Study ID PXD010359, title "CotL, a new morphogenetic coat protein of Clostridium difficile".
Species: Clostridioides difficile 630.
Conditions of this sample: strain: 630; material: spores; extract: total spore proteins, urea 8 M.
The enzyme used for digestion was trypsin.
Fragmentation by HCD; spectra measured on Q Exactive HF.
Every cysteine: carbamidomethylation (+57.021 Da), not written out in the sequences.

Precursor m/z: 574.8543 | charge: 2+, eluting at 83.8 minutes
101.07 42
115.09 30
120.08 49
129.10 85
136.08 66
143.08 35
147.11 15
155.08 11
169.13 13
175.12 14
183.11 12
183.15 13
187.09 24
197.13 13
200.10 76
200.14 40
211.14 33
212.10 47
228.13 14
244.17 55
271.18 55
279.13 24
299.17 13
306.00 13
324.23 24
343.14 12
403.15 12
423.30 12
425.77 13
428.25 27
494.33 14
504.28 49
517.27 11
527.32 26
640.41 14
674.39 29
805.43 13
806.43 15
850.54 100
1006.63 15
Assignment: AAGVPLIVAIN[-17.0265]K
How sure: 0.70
Observed mass: 1147.694 Da
Annotation: a_2 = 115.09; y_1-H2O = 129.10; b_2 = 143.08; y_1 = 147.11; b_3 = 200.10; internal-AGV = 228.13; a_4 = 271.18; b_4 = 299.17; internal-PLI = 324.23; internal-VPLI = 423.30; y_8^2 = 425.77; y_4 = 428.25; internal-PLIVA = 494.33; y_5 = 527.32; y_8 = 850.54; y_10 = 1006.63